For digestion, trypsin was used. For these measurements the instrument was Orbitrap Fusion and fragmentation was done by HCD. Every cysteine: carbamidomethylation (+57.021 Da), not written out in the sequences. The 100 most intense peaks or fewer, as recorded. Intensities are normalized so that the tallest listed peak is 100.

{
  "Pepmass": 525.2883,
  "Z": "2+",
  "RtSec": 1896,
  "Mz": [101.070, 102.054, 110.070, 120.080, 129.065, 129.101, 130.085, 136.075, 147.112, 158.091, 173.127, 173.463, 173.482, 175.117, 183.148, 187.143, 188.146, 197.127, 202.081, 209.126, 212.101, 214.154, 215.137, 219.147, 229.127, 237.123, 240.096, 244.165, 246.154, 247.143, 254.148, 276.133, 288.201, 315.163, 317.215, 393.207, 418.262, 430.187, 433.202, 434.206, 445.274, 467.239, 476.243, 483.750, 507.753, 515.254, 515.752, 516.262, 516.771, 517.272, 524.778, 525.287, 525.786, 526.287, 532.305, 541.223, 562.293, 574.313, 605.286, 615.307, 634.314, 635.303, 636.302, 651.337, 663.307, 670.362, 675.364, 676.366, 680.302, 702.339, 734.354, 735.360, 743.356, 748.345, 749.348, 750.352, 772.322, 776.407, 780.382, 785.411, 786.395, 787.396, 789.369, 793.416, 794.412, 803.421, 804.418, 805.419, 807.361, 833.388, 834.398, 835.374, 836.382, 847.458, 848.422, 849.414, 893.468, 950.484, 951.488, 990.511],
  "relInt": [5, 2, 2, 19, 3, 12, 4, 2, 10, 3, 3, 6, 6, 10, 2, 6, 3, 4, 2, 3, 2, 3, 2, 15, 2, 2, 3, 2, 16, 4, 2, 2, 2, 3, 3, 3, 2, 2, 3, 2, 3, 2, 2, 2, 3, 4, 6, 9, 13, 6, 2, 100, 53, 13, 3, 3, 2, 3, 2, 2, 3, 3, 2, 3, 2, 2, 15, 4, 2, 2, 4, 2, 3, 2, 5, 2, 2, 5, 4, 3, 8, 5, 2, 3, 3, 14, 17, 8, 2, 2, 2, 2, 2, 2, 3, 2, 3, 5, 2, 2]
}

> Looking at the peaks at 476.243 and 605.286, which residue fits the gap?
Gap: 129.043 | Match: glutamate (E) | Residue mass: 129.043

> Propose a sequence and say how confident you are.
VFQTEQAVK (prob. 0.90)

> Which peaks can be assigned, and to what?
imm(Q): 101.070
imm(E): 102.054
imm(F): 120.080
y1-H2O: 129.101
y1-NH3: 130.085
y1: 147.112
a2: 219.147
b2-H2O: 229.127
b2: 247.143
y3: 317.215
y7-H2O 2+: 393.207
internal TEQA: 430.187
y4: 445.274
y8-NH3 2+: 467.239
b4: 476.243
prec-NH3 2+: 516.771
prec-NH3 2+ iso1: 517.272
y5: 574.313
b5: 605.286
y6: 675.364
y6 iso1: 676.366
y7-H2O: 785.411
y7-NH3: 786.395
y7-NH3 iso1: 787.396
y7: 803.421
y8: 950.484
y8 iso1: 951.488

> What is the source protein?
Mth938 domain-containing protein (ROHU_014293, A0A498NTK6), residues 97 to 105; it is shared, with other genes numbering 1.

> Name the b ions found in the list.
b2, b4 and b5.

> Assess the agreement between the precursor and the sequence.
By calculation the m/z is 525.2849, which means an error of +6.4 ppm.